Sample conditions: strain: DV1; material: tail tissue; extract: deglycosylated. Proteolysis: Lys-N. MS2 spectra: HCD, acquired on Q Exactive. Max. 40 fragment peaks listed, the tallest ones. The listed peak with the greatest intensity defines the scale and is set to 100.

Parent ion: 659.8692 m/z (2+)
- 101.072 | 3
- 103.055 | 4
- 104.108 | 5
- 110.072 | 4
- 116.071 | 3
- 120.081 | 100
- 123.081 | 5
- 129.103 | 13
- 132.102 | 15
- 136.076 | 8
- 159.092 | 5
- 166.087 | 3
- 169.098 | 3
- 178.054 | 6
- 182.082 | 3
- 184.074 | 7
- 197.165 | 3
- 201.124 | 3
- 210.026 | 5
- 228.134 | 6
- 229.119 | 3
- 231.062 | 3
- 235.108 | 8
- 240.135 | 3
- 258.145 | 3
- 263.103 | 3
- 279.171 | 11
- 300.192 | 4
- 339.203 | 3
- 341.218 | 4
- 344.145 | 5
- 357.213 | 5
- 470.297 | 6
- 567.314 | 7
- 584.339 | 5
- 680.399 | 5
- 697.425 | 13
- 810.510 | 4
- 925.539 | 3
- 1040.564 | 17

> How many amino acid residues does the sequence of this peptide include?
The peptide is 11 residues long.

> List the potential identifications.
KEVLNLLDDFL (99%)

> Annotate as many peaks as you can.
120.081 Imm-F
132.102 y1
201.124 int. EV-CO
228.134 int. LN
229.119 int. EV
231.062 int. DD
235.108 int. DF-CO
240.135 b2-H2O
258.145 b2
263.103 int. DF
279.171 y2
339.203 b3-H2O
341.218 int. LNL
344.145 int. LDD
357.213 b3
470.297 b4
567.314 b5-NH3
584.339 b5
680.399 b6-NH3
697.425 b6
810.510 b7
925.539 b8
1040.564 b9

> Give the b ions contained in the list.
b2, b3, b4, b5, b6, b7, b8 and b9.

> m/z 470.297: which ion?
m/z 470.297 is identified as b4, representing the first 4 residues (KEVL), charge 1+.

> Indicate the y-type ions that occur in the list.
y1 and y2.